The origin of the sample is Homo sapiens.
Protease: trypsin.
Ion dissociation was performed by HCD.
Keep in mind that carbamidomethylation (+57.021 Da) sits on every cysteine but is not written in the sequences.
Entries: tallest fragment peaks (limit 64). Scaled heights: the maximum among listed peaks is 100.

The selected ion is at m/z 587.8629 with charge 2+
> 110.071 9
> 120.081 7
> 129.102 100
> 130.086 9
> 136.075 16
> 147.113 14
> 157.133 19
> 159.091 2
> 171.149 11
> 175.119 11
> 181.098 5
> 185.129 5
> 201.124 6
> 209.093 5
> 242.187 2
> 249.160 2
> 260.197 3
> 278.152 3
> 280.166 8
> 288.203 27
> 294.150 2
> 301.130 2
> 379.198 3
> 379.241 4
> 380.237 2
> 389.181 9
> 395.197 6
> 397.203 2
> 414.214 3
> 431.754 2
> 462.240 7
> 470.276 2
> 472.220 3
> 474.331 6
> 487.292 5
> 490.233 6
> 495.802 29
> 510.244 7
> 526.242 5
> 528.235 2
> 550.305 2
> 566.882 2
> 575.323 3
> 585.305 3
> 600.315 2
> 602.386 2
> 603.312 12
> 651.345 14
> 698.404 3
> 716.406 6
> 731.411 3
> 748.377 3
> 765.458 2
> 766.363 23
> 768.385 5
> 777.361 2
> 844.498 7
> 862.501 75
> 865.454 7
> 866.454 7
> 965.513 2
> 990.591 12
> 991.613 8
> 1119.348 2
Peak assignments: 129.102 -> y1-H2O; 862.501 -> y7; 495.802 -> y8++; 157.133 -> a2; 136.075 -> imm Y; 147.113 -> y1; 990.591 -> y8; 603.312 -> int(PYQTL); 389.181 -> int(PYQ); 130.086 -> y1-NH3; 844.498 -> y7-H2O; 474.331 -> y4; 185.129 -> b2; 487.292 -> y8-NH3++; 260.197 -> y2; 431.754 -> y7++; 765.458 -> y6; 242.187 -> y2-H2O; 602.386 -> y5
Candidate: AIKPYQTLIK
Probability correct: 0.99
Elemental formula: C56H95N13O14; Calculated monoisotopic mass: 1173.7121 Da; Intensity explained: 57%; Bonds covered: 7 of 9; Protein: Lysozyme g-like protein 2 (LYG2, Q86SG7); Taxon: Homo sapiens; Observed mass: 1173.711 Da; Order taken from the database: A1-I2, T7-L8